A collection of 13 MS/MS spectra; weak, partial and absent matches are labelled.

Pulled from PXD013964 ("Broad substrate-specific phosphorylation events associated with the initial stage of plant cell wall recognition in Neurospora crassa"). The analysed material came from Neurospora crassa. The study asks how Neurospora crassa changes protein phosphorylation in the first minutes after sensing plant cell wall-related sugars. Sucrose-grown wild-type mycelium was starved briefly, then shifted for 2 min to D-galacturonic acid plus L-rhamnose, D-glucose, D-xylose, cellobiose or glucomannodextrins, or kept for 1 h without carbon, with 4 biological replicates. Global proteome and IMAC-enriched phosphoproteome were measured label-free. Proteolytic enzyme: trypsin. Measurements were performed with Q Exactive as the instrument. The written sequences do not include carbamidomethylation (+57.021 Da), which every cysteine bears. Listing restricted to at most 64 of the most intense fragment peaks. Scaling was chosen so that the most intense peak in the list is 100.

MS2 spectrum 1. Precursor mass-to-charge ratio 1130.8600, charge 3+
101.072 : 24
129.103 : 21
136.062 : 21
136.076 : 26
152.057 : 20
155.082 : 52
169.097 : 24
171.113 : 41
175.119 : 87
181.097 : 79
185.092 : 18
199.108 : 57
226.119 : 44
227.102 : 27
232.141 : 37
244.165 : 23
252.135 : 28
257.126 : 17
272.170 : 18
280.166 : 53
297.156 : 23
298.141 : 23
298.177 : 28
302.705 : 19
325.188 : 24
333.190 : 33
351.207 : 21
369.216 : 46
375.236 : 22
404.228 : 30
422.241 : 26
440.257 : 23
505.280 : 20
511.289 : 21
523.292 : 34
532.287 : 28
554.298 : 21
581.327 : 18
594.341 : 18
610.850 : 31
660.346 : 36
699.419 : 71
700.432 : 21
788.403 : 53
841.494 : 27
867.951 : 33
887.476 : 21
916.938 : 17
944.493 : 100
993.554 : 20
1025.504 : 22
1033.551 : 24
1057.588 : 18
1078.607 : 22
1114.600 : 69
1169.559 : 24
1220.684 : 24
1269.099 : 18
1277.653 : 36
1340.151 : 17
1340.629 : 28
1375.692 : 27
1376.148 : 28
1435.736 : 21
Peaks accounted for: 175.119: y1 +R, 232.141: y2 +G, 333.190: y3 +T, 404.228: y4 +A, 532.287: y5 +Q, 660.346: y6 +Q, 788.403: y7 +Q, 887.476: y8 +V, 944.493: y9 +G, 1057.588: y10 +L, 1114.600: y11 +G, 1277.653: y12 +Y, 1435.736: y14 +SA, 101.072: imm Q, 136.076: imm Y
Candidate: GNNGLTAAAS[Phospho]PTTQSTQQFSAYGLGVQQQATGR
ID confidence: 45%
Competing matches: GNNGLT[Phospho]AAASPTTQSTQQFSAYGLGVQQQATGR (35%)
Localization is not certain.

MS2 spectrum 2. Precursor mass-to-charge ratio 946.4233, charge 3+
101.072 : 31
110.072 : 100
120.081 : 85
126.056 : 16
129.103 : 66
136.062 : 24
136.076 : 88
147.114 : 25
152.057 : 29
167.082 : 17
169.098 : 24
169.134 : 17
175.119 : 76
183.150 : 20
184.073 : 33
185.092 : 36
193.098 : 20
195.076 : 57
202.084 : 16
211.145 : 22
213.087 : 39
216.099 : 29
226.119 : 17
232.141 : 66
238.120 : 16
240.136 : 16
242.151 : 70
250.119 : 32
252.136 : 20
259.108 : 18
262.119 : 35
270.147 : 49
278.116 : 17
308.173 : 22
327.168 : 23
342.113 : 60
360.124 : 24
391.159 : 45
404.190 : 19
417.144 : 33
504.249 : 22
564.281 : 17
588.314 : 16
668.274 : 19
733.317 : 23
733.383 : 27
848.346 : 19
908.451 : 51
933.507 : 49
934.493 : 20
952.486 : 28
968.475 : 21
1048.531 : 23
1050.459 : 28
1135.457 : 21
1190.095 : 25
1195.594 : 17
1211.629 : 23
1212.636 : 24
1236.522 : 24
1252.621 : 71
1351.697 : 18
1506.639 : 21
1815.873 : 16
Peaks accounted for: 175.119: y1 +R, 232.141: y2 +G, 404.190: y4 +GD, 733.317: y7 +AEE, 848.346: y8 +D, 1135.457: y11 +GTE, 1236.522: y12 +T, 1506.639: y15 +AQA, 270.147: b3-H2O, 308.173: internal LGH, 101.072: imm Q, 110.072: imm H
Candidate: SSISQQT[Phospho]VLGHIAQATGTEDAEEGDGR
ID confidence: 30%
Competing matches: S[Phospho]SISQQTVLGHIAQATGTEDAEEGDGR (20%); SS[Phospho]ISQQTVLGHIAQATGTEDAEEGDGR (20%); SSIS[Phospho]QQTVLGHIAQATGTEDAEEGDGR (15%)
Localization is not certain.
From protein: Sulfate transporter (NCU02632, Q7SDH8)

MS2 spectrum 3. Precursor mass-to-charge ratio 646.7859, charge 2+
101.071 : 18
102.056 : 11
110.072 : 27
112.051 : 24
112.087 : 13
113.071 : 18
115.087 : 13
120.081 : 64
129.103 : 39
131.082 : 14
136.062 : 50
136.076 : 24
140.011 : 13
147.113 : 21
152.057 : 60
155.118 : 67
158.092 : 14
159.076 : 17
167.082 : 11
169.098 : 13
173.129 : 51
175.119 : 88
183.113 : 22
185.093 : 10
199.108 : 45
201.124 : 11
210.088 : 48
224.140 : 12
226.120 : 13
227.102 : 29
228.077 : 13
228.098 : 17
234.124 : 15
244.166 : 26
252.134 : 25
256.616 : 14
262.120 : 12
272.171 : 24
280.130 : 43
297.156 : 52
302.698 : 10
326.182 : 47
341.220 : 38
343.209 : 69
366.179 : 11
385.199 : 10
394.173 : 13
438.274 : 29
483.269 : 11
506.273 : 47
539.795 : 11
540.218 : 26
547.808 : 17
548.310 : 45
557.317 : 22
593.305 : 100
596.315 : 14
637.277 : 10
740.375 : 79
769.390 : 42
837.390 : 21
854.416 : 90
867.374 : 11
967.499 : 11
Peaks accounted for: 175.119: y1 +R, 343.209: y3 +PA, 506.273: y4 +Y, 593.305: y5 +S, 297.156: y5^2+, 740.375: y6 +F, 854.416: y7 +N, 967.499: y8 +I, 159.076: b2 +AS, 158.092: y1-NH3, 326.182: y3-NH3, 837.390: y7-NH3, 228.098: b3-H3PO4, 131.082: a2, 169.098: internal PA, 234.124: internal NF-CO, 262.120: internal NF, 112.087: imm R-NH3, 120.081: imm F, 136.076: imm Y
Candidate: ASS[Phospho]INFSYPAR
ID confidence: 85%
Competing matches: AS[Phospho]SINFSYPAR (15%)
Localization is not certain.
From protein: Uncharacterized protein (NCU02120, Q7SCY4)

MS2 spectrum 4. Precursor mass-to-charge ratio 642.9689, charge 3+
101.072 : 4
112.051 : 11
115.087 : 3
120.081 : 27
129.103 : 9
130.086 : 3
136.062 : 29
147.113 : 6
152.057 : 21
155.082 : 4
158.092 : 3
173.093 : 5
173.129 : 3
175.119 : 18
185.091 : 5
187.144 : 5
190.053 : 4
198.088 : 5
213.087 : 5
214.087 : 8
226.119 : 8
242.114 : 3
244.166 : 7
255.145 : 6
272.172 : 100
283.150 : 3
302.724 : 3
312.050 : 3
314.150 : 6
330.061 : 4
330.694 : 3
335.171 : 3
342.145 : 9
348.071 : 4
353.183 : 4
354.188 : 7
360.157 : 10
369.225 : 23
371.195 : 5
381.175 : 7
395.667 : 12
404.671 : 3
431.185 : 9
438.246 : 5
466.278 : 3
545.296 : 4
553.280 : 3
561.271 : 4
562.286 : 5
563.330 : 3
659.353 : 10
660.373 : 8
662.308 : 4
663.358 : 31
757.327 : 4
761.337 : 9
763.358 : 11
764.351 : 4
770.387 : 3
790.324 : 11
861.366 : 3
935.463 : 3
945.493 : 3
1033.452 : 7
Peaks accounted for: 175.119: y1 +R, 272.172: y2 +P, 662.308: y6, 763.358: y7 +T, 404.671: b8^2+, 158.092: y1-NH3, 255.145: y2-NH3, 283.150: b3-H3PO4, 354.188: b4-H3PO4, 790.324: b8-H2O, 395.667: b8-H2O^2+, 861.366: b9-H2O, 431.185: b9-H2O^2+, 1033.452: b11-H2O
Candidate: RGS[Phospho]APSATAATITTSSDPR
ID confidence: 65%
Competing matches: RGSAPS[Phospho]ATAATITTSSDPR (20%)
Localization is not certain.
From protein: PXA domain-containing protein (NCU16682, U9WGY3)

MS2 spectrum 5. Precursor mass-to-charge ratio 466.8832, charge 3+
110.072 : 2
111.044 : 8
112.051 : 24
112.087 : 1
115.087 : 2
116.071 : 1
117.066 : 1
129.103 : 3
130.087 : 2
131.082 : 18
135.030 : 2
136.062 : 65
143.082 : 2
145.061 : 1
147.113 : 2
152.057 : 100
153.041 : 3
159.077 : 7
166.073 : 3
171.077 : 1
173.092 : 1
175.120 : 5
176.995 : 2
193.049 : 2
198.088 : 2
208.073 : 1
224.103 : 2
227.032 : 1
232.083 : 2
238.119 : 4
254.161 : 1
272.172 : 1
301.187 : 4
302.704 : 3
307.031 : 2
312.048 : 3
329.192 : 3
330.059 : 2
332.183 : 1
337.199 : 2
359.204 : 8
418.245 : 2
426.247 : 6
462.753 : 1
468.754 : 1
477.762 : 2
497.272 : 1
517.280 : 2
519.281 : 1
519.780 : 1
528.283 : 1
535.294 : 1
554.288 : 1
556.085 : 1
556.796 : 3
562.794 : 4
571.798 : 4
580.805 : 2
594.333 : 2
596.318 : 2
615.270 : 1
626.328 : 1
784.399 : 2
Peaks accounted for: 175.120: y1 +R, 359.204: y3 +PS, 159.077: b2 +SA, 626.328: y6-H3PO4, 477.762: y9-H3PO4^2+, 528.283: y10-H3PO4^2+, 571.798: y11-H3PO4^2+, 131.082: a2, 112.087: imm R-NH3
Candidate: SASTTARPST[Phospho]PSR
ID confidence: 60%
Competing matches: SASTTARPS[Phospho]TPSR (20%); SASTT[Phospho]ARPSTPSR (5%)
Localization is not certain.
From protein: Kinesin heavy chain (kin, P48467)

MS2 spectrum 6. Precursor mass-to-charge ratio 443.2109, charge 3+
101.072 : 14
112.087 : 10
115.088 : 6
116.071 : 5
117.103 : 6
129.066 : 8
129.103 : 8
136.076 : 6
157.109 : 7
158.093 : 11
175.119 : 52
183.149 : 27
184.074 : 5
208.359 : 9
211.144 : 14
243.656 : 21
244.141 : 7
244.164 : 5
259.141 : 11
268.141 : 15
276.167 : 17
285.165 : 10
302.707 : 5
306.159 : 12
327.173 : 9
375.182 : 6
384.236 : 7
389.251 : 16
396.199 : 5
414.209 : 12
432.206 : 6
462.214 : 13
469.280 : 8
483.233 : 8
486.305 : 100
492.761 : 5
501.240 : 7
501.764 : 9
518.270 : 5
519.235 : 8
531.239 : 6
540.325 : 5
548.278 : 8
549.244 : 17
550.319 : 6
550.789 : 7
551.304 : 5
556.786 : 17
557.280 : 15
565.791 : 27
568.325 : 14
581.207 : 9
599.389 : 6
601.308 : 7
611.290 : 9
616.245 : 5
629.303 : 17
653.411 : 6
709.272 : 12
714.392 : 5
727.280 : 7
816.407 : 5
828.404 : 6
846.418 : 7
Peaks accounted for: 175.119: y1 +R, 306.159: y2 +M, 384.236: b3 +VQR, 568.325: b5 +PS, 157.109: y1-H2O, 158.093: y1-NH3, 375.182: y3-H3PO4, 462.214: y4-H3PO4, 549.244: y5-H3PO4, 846.418: y8-H3PO4, 501.764: y9-H3PO4^2+, 565.791: y10-H3PO4^2+, 550.319: b5-H2O, 551.304: b5-NH3, 540.325: a5, 101.072: imm Q, 112.087: imm R-NH3
Candidate: VQRPSLSSS[Phospho]MR
ID confidence: 85%
Competing matches: VQRPSLSS[Phospho]SMR (10%)
Localization is not certain.
From protein: phosphoserine phosphatase (NCU02004, Q7SFM8)

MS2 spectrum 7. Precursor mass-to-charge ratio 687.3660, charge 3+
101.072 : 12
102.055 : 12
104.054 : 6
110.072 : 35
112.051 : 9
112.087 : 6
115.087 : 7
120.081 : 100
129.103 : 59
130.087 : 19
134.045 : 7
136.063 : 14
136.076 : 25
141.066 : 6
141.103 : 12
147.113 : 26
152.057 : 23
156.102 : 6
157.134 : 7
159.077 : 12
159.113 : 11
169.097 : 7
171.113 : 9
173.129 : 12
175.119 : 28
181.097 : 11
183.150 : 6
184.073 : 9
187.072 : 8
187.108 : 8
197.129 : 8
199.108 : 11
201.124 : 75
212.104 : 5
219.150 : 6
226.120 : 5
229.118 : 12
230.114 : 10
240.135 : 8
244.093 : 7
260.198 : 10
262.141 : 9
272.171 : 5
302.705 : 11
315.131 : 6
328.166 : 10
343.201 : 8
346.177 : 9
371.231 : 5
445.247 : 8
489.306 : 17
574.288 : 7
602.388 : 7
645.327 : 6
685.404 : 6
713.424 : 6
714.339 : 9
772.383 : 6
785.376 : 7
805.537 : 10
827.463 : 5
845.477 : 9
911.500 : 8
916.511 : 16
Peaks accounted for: 147.113: y1 +K, 260.198: y2 +L, 489.306: y4 +TQ, 602.388: y5 +I, 845.477: y7 +DQ, 916.511: y8 +A, 229.118: b2 +DI, 574.288: b5 +PTF, 129.103: y1-H2O, 130.087: y1-NH3, 371.231: y3-NH3, 713.424: y6-NH3, 827.463: y7-H2O, 201.124: a2, 212.104: internal ASA-H2O, 230.114: internal ASA, 315.131: internal ADQ, 328.166: internal PTF-H2O, 343.201: internal QIT, 346.177: internal PTF, 445.247: internal PTFV, 645.327: internal PTFVEA, 101.072: imm Q, 102.055: imm E, 120.081: imm F
Candidate: DIPTFVEASAIADQITQLK
ID confidence: 90%
From protein: ATP synthase subunit gamma (NCU09119, Q7S2M9)

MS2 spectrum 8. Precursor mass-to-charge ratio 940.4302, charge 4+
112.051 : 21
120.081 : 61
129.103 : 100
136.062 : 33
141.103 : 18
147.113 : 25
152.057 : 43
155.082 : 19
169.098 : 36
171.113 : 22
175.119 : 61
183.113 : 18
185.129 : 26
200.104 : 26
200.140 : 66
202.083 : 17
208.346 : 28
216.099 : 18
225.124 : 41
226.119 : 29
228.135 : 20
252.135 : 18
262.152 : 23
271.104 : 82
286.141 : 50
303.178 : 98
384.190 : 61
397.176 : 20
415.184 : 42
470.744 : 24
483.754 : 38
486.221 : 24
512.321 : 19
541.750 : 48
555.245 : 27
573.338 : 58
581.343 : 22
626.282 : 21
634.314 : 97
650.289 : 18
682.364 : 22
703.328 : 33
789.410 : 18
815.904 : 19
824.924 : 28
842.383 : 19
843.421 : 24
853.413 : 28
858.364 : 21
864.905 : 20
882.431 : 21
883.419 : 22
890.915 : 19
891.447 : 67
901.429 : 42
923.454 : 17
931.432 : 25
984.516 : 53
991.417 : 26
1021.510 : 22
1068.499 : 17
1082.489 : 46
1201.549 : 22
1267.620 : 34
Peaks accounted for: 147.113: y1 +K, 703.328: y6, 901.429: y8 +PT, 1267.620: y12, 634.314: y12^2+, 415.184: b4, 486.221: b5 +A, 129.103: y1-H2O, 883.419: y8-H2O, 815.904: y17-H2O^2+, 225.124: b2-H2O, 397.176: b4-H2O, 555.245: b6-H3PO4, 626.282: b7-H3PO4, 286.141: internal LGD
Candidate: [Acetyl]-SLGDAS[Phospho]APATS[Phospho]PTPDSGSPVIAAAPAPPTAPTPNDETK
ID confidence: 20%
Competing matches: [Acetyl]-SLGDAS[Phospho]APATSPTPDSGS[Phospho]PVIAAAPAPPTAPTPNDETK (10%); [Acetyl]-SLGDAS[Phospho]APATSPT[Phospho]PDSGSPVIAAAPAPPTAPTPNDETK (5%)
Localization is not certain.

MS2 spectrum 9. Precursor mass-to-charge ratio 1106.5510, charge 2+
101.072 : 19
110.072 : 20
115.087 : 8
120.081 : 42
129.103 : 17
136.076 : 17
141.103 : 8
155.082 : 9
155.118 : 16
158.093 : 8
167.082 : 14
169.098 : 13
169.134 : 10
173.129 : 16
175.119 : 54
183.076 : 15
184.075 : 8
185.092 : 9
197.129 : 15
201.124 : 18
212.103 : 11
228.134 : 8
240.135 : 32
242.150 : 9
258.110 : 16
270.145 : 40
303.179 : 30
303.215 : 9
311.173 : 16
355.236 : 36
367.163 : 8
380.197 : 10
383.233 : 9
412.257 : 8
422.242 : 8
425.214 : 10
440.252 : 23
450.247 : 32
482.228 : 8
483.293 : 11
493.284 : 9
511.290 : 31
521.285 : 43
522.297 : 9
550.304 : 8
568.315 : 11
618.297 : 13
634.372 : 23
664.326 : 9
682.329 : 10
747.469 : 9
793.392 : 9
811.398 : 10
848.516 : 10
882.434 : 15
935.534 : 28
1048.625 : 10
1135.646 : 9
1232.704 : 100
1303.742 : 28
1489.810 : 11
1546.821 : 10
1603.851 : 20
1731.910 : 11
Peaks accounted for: 175.119: y1 +R, 303.179: y2 +Q, 450.247: y3 +F, 521.285: y4 +A, 634.372: y5 +L, 935.534: y8 +STL, 1048.625: y9 +L, 1135.646: y10 +S, 1232.704: y11 +P, 1303.742: y12 +A, 1489.810: y14 +GE, 1546.821: y15 +G, 1603.851: y16 +G, 1731.910: y18 +GA, 201.124: b2 +SL, 158.093: y1-NH3, 270.145: b3-H3PO4, 383.233: b4-H3PO4, 440.252: b5-H3PO4, 511.290: b6-H3PO4, 568.315: b7-H3PO4, 811.398: b10-H3PO4, 882.434: b11-H3PO4, 173.129: a2, 141.103: internal AP-CO, 167.082: internal PS-H2O, 169.098: internal AP, 185.092: internal PS, 242.150: internal LGA, 258.110: internal GEA, 101.072: imm Q, 120.081: imm F
Candidate: SLS[Phospho]LGAGGGEAPSLSTLLAFQR
ID confidence: 90%
Competing matches: S[Phospho]LSLGAGGGEAPSLSTLLAFQR (5%)
Localization is not certain.
From protein: Autophagy-related protein 13 (NCU04840, Q7S6J5)

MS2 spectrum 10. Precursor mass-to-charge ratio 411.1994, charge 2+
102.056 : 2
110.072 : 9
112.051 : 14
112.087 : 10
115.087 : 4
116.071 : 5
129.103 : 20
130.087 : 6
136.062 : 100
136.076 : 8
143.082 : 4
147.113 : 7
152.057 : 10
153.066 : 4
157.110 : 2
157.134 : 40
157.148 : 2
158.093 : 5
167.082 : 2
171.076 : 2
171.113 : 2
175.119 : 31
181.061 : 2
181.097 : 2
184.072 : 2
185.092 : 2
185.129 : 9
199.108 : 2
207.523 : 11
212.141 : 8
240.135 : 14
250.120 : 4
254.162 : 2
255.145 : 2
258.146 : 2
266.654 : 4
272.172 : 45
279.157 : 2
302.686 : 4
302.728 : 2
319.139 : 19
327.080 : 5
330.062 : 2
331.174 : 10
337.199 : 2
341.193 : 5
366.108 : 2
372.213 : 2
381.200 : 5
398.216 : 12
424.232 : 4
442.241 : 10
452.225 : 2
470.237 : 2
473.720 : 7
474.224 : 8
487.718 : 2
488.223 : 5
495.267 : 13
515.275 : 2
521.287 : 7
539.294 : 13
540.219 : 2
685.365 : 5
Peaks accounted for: 175.119: y1 +R, 272.172: y2 +P, 540.219: y4 +TS[Phospho], 319.139: y5^2+ +P, 185.129: b2 +LA, 157.110: y1-H2O, 158.093: y1-NH3, 254.162: y2-H2O, 255.145: y2-NH3, 341.193: y3-H3PO4, 442.241: y4-H3PO4, 539.294: y5-H3PO4, 157.134: a2, 366.108: internal PTS[Phospho], 112.087: imm R-NH3
Candidate: LAPTS[Phospho]PR
ID confidence: 95%
From protein: Uncharacterized protein (NCU00459, U9W3D4)

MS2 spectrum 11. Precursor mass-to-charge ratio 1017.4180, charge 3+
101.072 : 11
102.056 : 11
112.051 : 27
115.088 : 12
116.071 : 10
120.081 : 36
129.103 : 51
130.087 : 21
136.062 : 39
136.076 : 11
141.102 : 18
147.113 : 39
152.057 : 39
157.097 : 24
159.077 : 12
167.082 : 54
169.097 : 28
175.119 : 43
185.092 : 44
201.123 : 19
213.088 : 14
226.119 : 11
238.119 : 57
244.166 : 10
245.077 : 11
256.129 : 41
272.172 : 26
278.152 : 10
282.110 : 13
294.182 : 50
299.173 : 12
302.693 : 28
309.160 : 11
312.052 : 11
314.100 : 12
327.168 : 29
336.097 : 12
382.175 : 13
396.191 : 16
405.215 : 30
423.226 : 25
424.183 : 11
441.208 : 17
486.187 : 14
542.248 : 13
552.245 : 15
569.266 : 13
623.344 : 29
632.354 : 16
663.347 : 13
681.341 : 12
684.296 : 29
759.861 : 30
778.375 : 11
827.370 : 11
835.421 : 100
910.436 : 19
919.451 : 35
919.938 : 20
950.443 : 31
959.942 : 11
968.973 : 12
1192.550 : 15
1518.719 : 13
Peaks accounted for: 147.113: y1 +K, 294.182: y2 +F, 423.226: y3 +E, 623.344: y5 +SI, 835.421: y7 +PD, 950.443: y8 +D, 1192.550: y10 +NQ, 1518.719: y14, 759.861: y14^2+, 245.077: b2 +ED, 129.103: y1-H2O, 130.087: y1-NH3, 405.215: y3-H2O, 314.100: b3-H2O, 486.187: b5-H2O, 102.056: a1, 238.119: internal PSA-H2O, 256.129: internal PSA, 327.168: internal PSAA, 336.097: internal AS[Phospho]P, 441.208: internal PSAAN, 542.248: internal PDSIE, 569.266: internal PSAANQ, 101.072: imm Q, 120.081: imm F
Candidate: EDSATTS[Phospho]PGSAS[Phospho]PALPSAANQDPDSIEFK
ID confidence: 25%
Competing matches: EDS[Phospho]ATTSPGSAS[Phospho]PALPSAANQDPDSIEFK (15%); EDS[Phospho]ATTS[Phospho]PGSASPALPSAANQDPDSIEFK (10%); EDSAT[Phospho]TSPGSAS[Phospho]PALPSAANQDPDSIEFK (5%)
Localization is not certain.

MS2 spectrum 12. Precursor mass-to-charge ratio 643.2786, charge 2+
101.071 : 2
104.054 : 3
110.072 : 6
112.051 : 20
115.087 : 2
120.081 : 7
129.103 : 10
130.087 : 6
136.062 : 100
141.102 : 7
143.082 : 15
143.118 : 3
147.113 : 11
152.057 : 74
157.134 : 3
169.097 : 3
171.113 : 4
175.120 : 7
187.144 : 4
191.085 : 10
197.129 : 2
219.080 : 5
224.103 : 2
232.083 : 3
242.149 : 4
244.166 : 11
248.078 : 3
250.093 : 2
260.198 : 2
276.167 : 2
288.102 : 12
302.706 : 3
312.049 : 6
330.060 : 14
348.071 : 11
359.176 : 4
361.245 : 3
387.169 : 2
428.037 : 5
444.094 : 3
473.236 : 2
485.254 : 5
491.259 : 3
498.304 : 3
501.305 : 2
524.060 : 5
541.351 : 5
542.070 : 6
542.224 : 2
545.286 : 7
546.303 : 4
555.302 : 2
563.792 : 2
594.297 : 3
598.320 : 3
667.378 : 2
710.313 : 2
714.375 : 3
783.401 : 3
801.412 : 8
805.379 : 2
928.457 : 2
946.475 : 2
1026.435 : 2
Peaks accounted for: 147.113: y1 +K, 260.198: y2 +I, 361.245: y3 +T, 498.304: y4 +H, 714.375: y6 +SE, 801.412: y7 +S, 219.080: b2 +SM, 129.103: y1-H2O, 130.087: y1-NH3, 783.401: y7-H2O, 485.254: y9-H3PO4^2+, 288.102: b3-H3PO4, 387.169: b4-H3PO4, 191.085: a2, 104.054: imm M, 110.072: imm H
Candidate: SMS[Phospho]VSSEHTIK
ID confidence: 99%
From protein: phosphoinositide 5-phosphatase (NCU03298, Q7SEP4)

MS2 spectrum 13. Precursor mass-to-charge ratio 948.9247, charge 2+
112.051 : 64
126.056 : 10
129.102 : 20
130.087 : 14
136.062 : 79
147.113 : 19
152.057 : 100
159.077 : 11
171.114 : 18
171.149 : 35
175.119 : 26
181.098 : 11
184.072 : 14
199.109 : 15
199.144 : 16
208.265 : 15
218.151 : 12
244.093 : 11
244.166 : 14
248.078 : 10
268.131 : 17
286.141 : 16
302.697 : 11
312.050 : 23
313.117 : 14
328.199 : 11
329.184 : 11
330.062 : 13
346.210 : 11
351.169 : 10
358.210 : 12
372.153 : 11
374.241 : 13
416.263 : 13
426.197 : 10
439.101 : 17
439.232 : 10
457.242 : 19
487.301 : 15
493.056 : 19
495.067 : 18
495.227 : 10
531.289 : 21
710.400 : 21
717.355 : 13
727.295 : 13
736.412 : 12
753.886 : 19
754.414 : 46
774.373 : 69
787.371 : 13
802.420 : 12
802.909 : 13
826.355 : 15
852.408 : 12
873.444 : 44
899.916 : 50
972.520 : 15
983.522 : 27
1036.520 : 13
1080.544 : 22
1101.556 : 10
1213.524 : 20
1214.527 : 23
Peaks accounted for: 175.119: y1 +R, 416.263: y4 +GAI, 487.301: y5 +A, 852.408: y8 +PTS[Phospho], 159.077: b2 +TG, 754.414: y8-H3PO4, 1080.544: y11-H3PO4, 426.197: b5-H2O
Candidate: TGSPTSTSPNDPTS[Phospho]AGAIR
ID confidence: 55%
Competing matches: TGSPTSTSPNDPT[Phospho]SAGAIR (35%)
Localization is not certain.
From protein: RNA binding protein Jsn1 (NCU06199, Q7SBC4)
Probably mixed in: VVNS[Phospho]EGEEVVGGEGQQAK (2+), giving 147.113: y1, 199.144: b2, 218.151: y2, 346.210: y3, 531.289: y5, 717.355: y7, 774.373: y8, 873.444: y9, 972.520: y10, 1101.556: y11